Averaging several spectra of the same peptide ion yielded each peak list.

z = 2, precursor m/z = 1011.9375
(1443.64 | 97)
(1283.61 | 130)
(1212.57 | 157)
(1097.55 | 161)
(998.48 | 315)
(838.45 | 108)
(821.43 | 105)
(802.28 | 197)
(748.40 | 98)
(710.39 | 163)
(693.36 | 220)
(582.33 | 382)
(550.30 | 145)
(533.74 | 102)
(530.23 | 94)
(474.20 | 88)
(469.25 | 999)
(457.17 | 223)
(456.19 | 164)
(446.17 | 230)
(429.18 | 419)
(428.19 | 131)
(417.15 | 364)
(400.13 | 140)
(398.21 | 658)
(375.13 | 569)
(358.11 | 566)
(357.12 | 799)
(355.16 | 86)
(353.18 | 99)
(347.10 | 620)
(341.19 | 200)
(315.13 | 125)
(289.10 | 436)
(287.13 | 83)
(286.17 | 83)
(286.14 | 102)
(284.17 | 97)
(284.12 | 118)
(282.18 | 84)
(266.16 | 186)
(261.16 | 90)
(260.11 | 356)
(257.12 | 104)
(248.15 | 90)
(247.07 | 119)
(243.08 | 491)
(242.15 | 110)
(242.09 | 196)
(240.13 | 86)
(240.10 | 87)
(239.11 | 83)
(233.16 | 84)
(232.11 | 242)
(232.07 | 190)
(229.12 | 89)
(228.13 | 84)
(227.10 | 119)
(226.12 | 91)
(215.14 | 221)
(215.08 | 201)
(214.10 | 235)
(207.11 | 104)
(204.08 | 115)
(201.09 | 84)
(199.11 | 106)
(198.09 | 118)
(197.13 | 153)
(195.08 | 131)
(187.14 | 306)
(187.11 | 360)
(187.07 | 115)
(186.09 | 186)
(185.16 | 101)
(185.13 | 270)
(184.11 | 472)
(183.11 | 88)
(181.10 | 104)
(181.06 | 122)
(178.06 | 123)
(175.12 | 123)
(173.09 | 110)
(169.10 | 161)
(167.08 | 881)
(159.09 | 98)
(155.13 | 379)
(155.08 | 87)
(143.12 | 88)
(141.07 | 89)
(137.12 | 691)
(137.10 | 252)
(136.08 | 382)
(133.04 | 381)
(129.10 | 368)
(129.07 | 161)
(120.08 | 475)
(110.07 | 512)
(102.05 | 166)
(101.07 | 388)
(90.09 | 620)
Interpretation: QMDVC[Carbamidomethyl]AD[Carbamidomethyl]VC[Carbamidomethyl]QQIAGGE[Carbamidomethyl]K, 35%; or QMDVC[Carbamidomethyl]ADVC[Carbamidomethyl]QQIAGGE[Carbamidomethyl]K[Carbamidomethyl], 25%
Localization is not certain.
Annotated peaks (first sequence):
ion	m/z
b2+	260.11
b3+	375.13
b4+	474.20
y1-H2O+	129.10
b2-H2O+	242.09
b2-NH3+	243.08
b3-H2O+	357.12
b3-NH3+	358.11
b4-H2O+	456.19
b4-NH3+	457.17
a1+	101.07
a2+	232.11
immonium C(cam)	133.04

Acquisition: The sample was obtained from Escherichia coli. Fragmented by HCD.